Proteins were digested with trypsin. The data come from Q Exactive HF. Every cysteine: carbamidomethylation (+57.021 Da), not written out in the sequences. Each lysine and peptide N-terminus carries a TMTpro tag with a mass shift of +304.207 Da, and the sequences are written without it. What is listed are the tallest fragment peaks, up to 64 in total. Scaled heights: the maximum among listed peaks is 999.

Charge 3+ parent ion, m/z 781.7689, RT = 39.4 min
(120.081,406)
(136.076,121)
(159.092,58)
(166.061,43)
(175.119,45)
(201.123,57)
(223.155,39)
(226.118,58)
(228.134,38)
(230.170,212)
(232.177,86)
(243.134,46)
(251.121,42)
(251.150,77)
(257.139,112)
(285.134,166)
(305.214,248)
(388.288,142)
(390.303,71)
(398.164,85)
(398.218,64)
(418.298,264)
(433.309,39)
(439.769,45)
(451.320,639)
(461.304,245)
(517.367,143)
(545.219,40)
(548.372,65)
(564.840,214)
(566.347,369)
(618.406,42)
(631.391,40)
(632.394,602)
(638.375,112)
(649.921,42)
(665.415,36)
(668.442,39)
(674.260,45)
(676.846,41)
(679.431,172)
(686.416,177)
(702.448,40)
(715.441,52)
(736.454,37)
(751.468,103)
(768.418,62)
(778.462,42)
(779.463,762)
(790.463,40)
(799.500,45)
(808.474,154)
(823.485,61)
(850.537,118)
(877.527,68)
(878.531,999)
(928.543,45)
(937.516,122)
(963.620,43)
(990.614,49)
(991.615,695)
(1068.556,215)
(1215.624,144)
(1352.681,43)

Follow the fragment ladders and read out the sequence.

Neutral precursor mass: 2342.285 Da, from m/z 781.7689 at charge 3+.

y ions: C-terminus first, starting mass water plus a proton (19.018):
y1 451.320: +432.302 = K(+304.21)
y2 566.347: +115.027 = D
y3 679.431: +113.084 = L/I
y4 808.474: +129.043 = E
y5 937.516: +129.042 = E
y6 1068.556: +131.040 = M
y7 1215.624: +147.068 = F
y8 1352.681: +137.057 = H
Taking the last y ion from MH+ leaves 990.61 = a gap, left open

The b series goes from the N-terminus, and its starting value is a proton (1.007):
b1 418.298: +417.291 = L/I with the terminal +304.21
b2 517.367: +99.069 = V
b3 632.394: +115.027 = D
b4 779.463: +147.069 = F
b5 878.531: +99.068 = V
b6 991.615: +113.084 = L/I

Match = LVDFVIHFMEEIDK, mass (calc.) = 2342.284 Da. Telling L from I takes more than these masses.

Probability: 99%
Peak labels: 451.320: y(1), 566.347: y(2), 679.431: y(3), 808.474: y(4), 937.516: y(5), 1068.556: y(6), 1215.624: y(7), 1352.681: y(8), 676.846: y(8) 2+, 418.298: b(1), 517.367: b(2), 632.394: b(3), 779.463: b(4), 878.531: b(5), 991.615: b(6), 564.840: b(7) 2+, 638.375: b(8) 2+, 768.418: b(10) 2+, 433.309: y(1)-H2O, 790.463: y(4)-H2O, 390.303: a(1), 751.468: a(4), 850.537: a(5), 963.620: a(6), 223.155: int(IH-CO), 243.134: int(EI), 251.150: int(IH), 257.139: int(HF-CO), 285.134: int(HF), 398.218: int(IHF), 545.219: int(HFME), 120.081: immonium F, 305.214: cleaved tag